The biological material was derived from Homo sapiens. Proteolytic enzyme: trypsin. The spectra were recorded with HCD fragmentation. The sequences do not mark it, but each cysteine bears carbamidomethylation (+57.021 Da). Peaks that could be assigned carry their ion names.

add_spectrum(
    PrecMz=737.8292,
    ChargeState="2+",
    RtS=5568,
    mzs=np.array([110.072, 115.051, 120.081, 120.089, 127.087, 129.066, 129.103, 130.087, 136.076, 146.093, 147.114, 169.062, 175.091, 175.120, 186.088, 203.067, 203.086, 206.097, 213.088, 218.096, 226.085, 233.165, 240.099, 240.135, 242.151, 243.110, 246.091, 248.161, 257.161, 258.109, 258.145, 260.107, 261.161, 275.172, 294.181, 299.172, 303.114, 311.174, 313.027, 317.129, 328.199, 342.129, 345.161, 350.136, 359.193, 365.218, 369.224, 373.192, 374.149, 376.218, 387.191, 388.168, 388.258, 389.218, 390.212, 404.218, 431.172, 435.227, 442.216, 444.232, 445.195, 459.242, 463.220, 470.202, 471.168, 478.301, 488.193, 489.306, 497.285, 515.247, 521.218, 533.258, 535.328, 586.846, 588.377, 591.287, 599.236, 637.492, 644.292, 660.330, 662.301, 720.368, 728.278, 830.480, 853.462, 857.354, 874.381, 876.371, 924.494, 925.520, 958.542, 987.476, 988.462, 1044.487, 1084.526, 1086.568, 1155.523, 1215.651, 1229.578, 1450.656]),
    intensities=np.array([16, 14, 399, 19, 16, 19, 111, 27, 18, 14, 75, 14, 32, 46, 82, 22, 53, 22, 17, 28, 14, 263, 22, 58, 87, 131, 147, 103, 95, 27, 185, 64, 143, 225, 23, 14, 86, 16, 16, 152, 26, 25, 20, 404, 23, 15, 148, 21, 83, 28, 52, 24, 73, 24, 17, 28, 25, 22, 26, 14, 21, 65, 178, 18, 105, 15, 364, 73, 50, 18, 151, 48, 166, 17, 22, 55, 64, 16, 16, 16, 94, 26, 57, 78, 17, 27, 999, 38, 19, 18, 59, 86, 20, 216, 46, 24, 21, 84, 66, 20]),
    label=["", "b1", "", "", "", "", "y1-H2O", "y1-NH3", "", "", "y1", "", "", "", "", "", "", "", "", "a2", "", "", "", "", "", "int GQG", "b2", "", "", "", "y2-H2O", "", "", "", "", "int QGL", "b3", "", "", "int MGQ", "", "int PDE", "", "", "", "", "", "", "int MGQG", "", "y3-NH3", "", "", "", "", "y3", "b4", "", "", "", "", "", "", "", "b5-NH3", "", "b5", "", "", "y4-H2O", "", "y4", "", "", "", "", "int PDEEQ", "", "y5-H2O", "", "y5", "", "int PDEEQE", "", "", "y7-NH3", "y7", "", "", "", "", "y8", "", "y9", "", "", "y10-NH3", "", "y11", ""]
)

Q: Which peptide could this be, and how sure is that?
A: [+43.0058]-AMGQGLPDEEQEK
Probability correct: 0.95
Competing matches: none